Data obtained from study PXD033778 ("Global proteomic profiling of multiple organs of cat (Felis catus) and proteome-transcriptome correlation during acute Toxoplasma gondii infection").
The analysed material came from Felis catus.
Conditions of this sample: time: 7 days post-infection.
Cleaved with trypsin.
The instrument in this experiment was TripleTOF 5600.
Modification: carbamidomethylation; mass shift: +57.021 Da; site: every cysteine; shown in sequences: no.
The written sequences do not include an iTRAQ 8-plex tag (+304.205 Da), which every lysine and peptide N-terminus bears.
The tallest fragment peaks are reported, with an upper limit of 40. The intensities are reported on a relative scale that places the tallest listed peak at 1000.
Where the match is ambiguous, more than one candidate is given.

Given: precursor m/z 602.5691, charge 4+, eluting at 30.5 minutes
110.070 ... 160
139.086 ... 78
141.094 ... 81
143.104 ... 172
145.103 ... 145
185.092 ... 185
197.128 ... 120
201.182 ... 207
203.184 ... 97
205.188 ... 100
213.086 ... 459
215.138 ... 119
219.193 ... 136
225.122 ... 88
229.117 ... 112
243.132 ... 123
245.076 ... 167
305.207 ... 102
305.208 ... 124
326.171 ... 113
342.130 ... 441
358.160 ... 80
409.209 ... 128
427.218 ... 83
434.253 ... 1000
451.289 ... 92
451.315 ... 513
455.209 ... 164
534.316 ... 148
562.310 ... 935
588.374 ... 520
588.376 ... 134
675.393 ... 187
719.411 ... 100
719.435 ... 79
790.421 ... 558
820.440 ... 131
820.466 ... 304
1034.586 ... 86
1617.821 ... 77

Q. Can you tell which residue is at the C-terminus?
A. It is lysine (K).

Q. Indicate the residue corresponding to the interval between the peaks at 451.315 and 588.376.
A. That is a gap of 137.061, so it matches histidine (H) (residue mass 137.059).

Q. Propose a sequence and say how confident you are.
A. EQLDPDELETITMHK
Confidence: 99%

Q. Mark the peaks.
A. 110.070 is imm(H), 185.092 is internal DP-CO, 197.128 is internal TI-H2O, 213.086 is internal DP, 215.138 is internal TI, 225.122 is internal EL-H2O, 229.117 is internal LD, 243.132 is internal EL, 245.076 is internal DE, 305.208 is intact tag, 326.171 is internal LDP, 342.130 is internal PDE, 358.160 is internal DEL, 434.253 is b1, 451.315 is y1, 455.209 is internal PDEL, 534.316 is a2, 562.310 is b2, 588.376 is y2, 675.393 is b3, 719.411 is y3, 790.421 is b4, 820.466 is y4, 1034.586 is y6, 1617.821 is y11

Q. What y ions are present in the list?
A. y1, y2, y3, y4, y6 and y11.

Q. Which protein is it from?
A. UDP-glucose glycoprotein glucosyltransferase 1 (UGGT1, A0ABI7YAP5), residues 644 to 658.

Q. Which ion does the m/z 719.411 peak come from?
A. The peak at m/z 719.411 comes from y3, that is, the last 3 residues (MHK), charge 1+.